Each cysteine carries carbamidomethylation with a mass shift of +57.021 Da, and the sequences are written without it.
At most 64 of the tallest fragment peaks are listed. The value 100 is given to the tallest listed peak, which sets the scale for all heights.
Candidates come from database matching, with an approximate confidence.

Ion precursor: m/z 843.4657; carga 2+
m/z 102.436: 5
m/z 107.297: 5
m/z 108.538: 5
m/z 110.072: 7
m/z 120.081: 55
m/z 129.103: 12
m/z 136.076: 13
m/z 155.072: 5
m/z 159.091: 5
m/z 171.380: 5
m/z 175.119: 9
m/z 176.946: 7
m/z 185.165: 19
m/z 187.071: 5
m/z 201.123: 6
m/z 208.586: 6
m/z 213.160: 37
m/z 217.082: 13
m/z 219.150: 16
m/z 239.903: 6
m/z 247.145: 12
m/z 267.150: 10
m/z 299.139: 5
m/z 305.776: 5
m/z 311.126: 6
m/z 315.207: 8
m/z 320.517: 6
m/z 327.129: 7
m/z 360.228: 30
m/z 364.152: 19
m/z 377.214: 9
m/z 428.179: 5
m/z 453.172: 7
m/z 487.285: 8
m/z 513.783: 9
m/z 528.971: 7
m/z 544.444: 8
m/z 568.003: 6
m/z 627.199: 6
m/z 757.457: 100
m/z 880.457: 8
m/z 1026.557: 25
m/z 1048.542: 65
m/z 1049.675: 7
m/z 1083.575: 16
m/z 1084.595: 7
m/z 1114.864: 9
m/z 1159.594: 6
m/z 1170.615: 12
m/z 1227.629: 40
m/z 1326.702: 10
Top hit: IVFVGSGPGDPGLLTTR
How sure: 99%
PTMs: none
Precursor mass error: +1.2 ppm
Cleavages seen: 9 of 16
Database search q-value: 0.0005
Organism: Mycobacterium tuberculosis
Order not fixed by the main ion series: I1-V2, P8-D10, P11-L14
Ion assignments:
175.119: y1
377.214: y3
757.457: y7
1026.557: y10
513.783: y10 2+
1083.575: y11
1170.615: y12
1227.629: y13
1326.702: y14
213.160: b2
360.228: b3
185.165: a2
219.150: int. VF-CO
247.145: int. VF
327.129: int. GPGD
120.081: Imm-F

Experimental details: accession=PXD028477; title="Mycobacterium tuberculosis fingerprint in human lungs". The study covers Homo sapiens and Mycobacterium tuberculosis H37Rv. Sample details: material: exhaled breath condensate; extract: total protein, trypsin digest. Proteins were proteolysed with trypsin. The peptides were measured on Q Exactive HF-X.